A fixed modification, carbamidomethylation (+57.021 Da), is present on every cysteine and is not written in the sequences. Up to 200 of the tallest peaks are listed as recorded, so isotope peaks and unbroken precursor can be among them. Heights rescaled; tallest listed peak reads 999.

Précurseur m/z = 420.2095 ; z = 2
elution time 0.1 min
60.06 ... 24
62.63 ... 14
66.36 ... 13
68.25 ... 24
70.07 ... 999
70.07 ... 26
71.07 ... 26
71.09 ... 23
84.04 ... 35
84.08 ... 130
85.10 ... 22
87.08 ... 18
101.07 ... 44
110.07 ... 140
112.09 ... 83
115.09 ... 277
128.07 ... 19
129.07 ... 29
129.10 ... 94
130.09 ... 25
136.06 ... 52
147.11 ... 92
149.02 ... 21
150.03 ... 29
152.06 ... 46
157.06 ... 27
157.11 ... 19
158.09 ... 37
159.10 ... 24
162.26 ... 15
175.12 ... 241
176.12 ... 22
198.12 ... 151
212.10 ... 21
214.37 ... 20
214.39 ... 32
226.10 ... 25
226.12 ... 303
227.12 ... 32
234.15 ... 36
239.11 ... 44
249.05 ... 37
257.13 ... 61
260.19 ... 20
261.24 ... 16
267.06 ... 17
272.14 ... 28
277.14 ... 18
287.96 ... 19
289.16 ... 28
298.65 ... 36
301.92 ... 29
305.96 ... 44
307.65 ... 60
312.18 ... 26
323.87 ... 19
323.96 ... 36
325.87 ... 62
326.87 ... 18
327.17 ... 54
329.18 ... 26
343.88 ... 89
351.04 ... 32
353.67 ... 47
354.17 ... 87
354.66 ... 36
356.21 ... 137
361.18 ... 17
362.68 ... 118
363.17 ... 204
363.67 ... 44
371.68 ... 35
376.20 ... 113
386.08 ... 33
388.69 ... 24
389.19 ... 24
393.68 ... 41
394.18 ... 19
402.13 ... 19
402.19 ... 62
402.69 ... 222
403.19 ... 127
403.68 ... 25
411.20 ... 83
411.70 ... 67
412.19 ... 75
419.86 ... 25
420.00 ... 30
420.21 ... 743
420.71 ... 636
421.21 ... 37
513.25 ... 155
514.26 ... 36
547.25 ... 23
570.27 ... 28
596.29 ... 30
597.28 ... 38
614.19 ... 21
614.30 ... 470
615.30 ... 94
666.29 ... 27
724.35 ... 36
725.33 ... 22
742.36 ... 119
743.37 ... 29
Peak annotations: 70.07: imm(P), 71.07: imm(P) isotope, 84.04: imm(Q-NH3), 101.07: imm(Q), 110.07: imm(H), 112.09: imm(R-NH3), 157.11: y1-H2O, 158.09: y1-NH3, 175.12: y1, 176.12: y1 isotope, 198.12: a2, 226.12: b2, 227.12: b2 isotope, 239.11: internal TH, 257.13: y4++, 272.14: y2-NH3, 289.16: y2, 298.65: y5-H2O++, 307.65: y5++, 327.17: b3, 362.68: y6-H2O++, 363.17: y6-NH3++, 371.68: y6++, 376.20: y3, 411.20: p-H2O++, 411.70: p-NH3++, 420.21: p++, 420.71: p++ isotope, 513.25: y4, 514.26: y4 isotope, 596.29: y5-H2O, 597.28: y5-NH3, 614.30: y5, 615.30: y5 isotope, 724.35: y6-H2O, 725.33: y6-NH3, 742.36: y6, 743.37: y6 isotope
ID: PQTHSNR
Estimated confidence: 99%
PTMs: none; Bonds covered: 6 of 6; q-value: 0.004; Protein: Heat shock protein HSP 90-beta (HSP90AB1, P08238); Residues: 673-679; Neutral mass: 838.404 Da

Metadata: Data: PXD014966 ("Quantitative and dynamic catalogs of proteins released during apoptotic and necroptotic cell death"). The biological material was derived from Homo sapiens. Experimental condition: time: 7 h; method: label-free. Digested with trypsin. The peptide ions were fragmented by HCD.